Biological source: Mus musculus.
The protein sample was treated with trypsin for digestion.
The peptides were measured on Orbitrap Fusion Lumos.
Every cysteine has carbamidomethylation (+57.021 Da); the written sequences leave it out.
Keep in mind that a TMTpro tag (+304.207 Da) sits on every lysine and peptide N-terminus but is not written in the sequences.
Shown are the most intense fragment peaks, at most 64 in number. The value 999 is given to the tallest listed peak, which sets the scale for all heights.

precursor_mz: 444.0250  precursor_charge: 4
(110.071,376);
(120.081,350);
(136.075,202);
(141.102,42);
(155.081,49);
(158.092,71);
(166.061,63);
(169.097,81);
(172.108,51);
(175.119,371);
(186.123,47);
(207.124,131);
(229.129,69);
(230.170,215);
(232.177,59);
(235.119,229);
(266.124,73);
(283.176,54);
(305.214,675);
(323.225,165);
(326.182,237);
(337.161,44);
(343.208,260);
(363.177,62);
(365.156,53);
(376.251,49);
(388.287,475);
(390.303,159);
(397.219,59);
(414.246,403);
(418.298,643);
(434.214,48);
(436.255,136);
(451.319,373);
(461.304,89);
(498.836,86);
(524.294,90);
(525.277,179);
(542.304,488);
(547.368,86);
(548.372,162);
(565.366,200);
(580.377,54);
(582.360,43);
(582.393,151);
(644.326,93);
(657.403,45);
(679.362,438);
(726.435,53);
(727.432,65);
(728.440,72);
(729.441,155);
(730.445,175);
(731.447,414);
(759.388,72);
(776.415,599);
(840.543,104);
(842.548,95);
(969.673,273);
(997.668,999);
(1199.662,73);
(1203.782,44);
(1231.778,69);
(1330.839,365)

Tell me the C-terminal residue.
R (arginine).

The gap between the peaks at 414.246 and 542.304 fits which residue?
The residue matching the gap of 128.058 is glutamine (Q), residue mass 128.059.

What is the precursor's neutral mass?
Evaluating 4 × (m/z − 1.00728) gives 1772.071 Da.

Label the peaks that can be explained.
110.071 -> immonium H; 120.081 -> immonium F; 141.102 -> int. AP-CO; 158.092 -> y_1-NH3; 169.097 -> int. AP; 172.108 -> y_3^2; 175.119 -> y_1; 207.124 -> int. PH-CO; 229.129 -> y_2-NH3; 235.119 -> int. PH; 266.124 -> int. HQ; 305.214 -> intact tag; 326.182 -> y_3-NH3; 337.161 -> int. HQA; 343.208 -> y_3; 363.177 -> int. PHQ; 390.303 -> a_1; 397.219 -> y_4-NH3; 414.246 -> y_4; 418.298 -> b_1; 434.214 -> int. PHQA; 525.277 -> y_5-NH3; 542.304 -> y_5; 565.366 -> b_2; 580.377 -> int. FK; 679.362 -> y_6; 759.388 -> y_7-NH3; 776.415 -> y_7; 969.673 -> a_3; 997.668 -> b_3; 1203.782 -> a_5; 1231.778 -> b_5

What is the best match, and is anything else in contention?
- LFKPHQAPAR	99%

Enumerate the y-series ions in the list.
y1, y3, y4, y5, y6 and y7.

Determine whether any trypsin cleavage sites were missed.
No missed cleavages.